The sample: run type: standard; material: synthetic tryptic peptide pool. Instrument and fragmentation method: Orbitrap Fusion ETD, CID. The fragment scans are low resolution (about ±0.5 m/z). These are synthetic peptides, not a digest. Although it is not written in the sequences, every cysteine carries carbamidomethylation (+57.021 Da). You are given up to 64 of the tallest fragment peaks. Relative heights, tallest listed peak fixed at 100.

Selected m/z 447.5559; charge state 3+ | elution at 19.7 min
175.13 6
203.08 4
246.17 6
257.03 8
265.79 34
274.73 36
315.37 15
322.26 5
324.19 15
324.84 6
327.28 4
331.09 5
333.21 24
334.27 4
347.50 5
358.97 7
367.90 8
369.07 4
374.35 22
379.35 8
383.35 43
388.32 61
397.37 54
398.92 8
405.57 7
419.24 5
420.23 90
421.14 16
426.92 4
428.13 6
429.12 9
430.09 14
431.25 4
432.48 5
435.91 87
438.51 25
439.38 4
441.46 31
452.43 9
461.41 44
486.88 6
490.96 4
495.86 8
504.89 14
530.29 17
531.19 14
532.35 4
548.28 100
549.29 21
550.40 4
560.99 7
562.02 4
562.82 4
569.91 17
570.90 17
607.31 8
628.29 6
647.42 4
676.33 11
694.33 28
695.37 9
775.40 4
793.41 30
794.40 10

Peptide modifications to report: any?
No, none to report.

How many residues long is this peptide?
The peptide has 12 residues.

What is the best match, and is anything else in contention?
SDKEFSVQSSAR (prob. 0.99)

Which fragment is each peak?
y2+ +AR at 246.17 | y3+ +S at 333.21 | y4+ +S at 420.23 | y5+ +Q at 548.28 | y5++ at 274.73 | y6+ +V at 647.42 | y6++ at 324.19 | y7++ +S at 367.90 | y8++ +F at 441.46 | y10++ +KE at 569.91 | b2+ +SD at 203.08 | b3+ +K at 331.09 | b5+ +EF at 607.31 | b6+ +S at 694.33 | b7+ +V at 793.41 | b7++ at 397.37 | b8++ +Q at 461.41 | b9++ +S at 504.89 | y5-H2O+ at 530.29 | y6-H2O++ at 315.37 | b6-H2O+ at 676.33 | b7-H2O+ at 775.40 | b7-H2O++ at 388.32 | b8-H2O++ at 452.43 | b9-H2O++ at 495.86 | y4+ iso1 at 421.14 | y5+ iso1 at 549.29 | b6+ iso1 at 695.37 | b7+ iso1 at 794.40

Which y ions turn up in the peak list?
y2, y3, y4, y5, y6, y7, y8 and y10.

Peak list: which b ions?
b2, b3, b5, b6, b7, b8 and b9.

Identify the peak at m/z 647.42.
m/z 647.42 is identified as y6+, representing the last 6 residues (VQSSAR), charge 1+.